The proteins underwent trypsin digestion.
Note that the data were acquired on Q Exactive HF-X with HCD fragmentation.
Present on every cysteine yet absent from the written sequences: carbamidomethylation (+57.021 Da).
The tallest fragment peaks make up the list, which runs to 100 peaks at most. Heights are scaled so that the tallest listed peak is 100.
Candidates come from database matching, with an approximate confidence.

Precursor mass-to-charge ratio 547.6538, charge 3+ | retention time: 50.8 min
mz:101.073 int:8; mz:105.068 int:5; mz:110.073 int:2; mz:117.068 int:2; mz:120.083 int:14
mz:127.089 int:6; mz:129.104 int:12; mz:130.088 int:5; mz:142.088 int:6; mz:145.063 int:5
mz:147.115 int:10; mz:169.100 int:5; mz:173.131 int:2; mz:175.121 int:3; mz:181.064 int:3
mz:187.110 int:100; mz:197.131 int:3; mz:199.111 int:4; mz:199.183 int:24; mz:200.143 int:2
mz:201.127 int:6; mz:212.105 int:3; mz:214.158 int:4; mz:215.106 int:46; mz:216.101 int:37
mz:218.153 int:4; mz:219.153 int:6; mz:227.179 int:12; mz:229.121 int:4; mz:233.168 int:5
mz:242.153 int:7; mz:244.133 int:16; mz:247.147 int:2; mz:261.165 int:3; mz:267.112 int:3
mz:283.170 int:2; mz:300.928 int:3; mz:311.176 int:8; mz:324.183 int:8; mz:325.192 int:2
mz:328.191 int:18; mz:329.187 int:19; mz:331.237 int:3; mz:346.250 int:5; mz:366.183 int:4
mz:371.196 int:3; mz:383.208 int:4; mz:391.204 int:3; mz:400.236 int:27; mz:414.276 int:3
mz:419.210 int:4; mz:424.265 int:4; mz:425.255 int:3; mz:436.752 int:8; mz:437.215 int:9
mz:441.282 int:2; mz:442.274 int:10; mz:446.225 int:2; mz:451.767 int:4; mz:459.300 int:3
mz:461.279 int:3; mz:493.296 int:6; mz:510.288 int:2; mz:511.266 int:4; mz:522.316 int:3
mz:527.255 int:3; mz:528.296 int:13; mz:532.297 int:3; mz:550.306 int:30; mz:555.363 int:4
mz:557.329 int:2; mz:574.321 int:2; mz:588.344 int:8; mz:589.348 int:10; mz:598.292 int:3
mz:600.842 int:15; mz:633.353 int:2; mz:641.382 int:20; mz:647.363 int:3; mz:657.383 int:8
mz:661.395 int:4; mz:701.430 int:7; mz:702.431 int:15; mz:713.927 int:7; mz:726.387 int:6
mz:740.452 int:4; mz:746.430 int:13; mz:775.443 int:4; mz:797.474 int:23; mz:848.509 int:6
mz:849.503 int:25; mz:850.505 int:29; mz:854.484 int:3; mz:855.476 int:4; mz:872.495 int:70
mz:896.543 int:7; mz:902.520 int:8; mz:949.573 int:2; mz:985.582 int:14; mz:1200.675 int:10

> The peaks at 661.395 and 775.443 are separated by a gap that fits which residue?
The interval measures 114.048 and matches asparagine (N), residue mass 114.043.

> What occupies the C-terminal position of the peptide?
Lysine (K).

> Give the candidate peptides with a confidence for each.
DVLISQLPNLSDAKK
Confidence in the match: high, 95%
Alternative assignments: nothing close

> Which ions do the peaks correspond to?
101.073 is Imm-Q | 129.104 is y1-H2O | 130.088 is y1-NH3 | 147.115 is y1 | 187.110 is a2 | 215.106 is b2 | 311.176 is int. ISQ-H2O | 325.192 is int. LPN | 328.191 is b3 | 329.187 is int. ISQ | 346.250 is y3 | 436.752 is y8(2+) | 441.282 is b4 | 442.274 is int. LISQ | 461.279 is y4 | 493.296 is y9(2+) | 527.255 is int. PNLSD | 557.329 is y10(2+) | 598.292 is int. PNLSDA | 600.842 is y11(2+) | 657.383 is y12(2+) | 661.395 is y6 | 713.927 is y13(2+) | 775.443 is y7 | 854.484 is y8-H2O | 855.476 is y8-NH3 | 872.495 is y8 | 985.582 is y9 | 1200.675 is y11
Probable co-eluting peptide: EHVAIPVVGVIQPGAR [z=3] - 175.121 is y1 | 267.112 is b2 | 366.183 is b3 | 400.236 is y4 | 528.296 is y5 | 550.306 is b5 | 641.382 is y6 | 647.363 is b6 | 740.452 is y7 | 746.430 is b7 | 797.474 is y8 | 896.543 is y9 | 902.520 is b9